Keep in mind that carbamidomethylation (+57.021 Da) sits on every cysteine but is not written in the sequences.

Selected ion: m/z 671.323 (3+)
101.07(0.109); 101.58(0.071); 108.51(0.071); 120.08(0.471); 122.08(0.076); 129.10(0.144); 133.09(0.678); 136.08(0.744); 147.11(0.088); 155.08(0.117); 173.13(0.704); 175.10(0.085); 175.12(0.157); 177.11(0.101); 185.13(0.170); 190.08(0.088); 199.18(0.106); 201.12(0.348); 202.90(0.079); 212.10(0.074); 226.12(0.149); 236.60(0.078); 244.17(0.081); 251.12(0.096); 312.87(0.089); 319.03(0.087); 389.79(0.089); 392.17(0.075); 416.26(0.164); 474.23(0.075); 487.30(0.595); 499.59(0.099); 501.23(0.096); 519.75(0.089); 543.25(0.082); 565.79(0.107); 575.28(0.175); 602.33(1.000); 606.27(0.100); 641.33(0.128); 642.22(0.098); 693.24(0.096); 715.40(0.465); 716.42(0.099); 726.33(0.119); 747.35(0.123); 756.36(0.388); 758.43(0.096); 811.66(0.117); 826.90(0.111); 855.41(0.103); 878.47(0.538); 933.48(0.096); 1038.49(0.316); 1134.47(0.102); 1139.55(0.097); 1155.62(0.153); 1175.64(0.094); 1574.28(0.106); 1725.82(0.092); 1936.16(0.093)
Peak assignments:
ion	m/z
y1	175.12
y4	416.26
y5	487.30
y6	602.33
y7	715.40
y8	878.47
y9	1038.49
y9++	519.75
y10	1139.55
y14++	756.36
b2	201.12
b5	501.23
b8	726.33
b11	1134.47
y14-H2O++	747.35
b9-H2O	855.41
a2	173.13
PG internal	155.08
LA internal	185.13
QP internal	226.12
imm. Q	101.07
imm. F	120.08
imm. Y	136.08
Proposed sequence: SIDGQPGAFTCYLDAGLAR
Confidence: 0.99
Modified residues: only the fixed ones
Chemical formula: C87H134N24O29S
Theoretical neutral mass: 2010.9469 Da
Share of listed intensity explained: 63%
Bonds covered: 11 of 18
Source protein: Large ribosomal subunit protein uL18 (RPL5, P46777)
Position in protein: 134-152
Organism: Homo sapiens
Observed mass: 2010.947 Da
Stretches of unproven order: S1-I2, D3-Q5, P6-A8, G16-A18

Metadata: organism=Homo sapiens. Recorded for this sample: strain: HEK293T; medium: DMEM with 10% fetal calf serum and 2 mM glutamine; method: Q Exactive, HCD, label-free. Peptides were fragmented with HCD.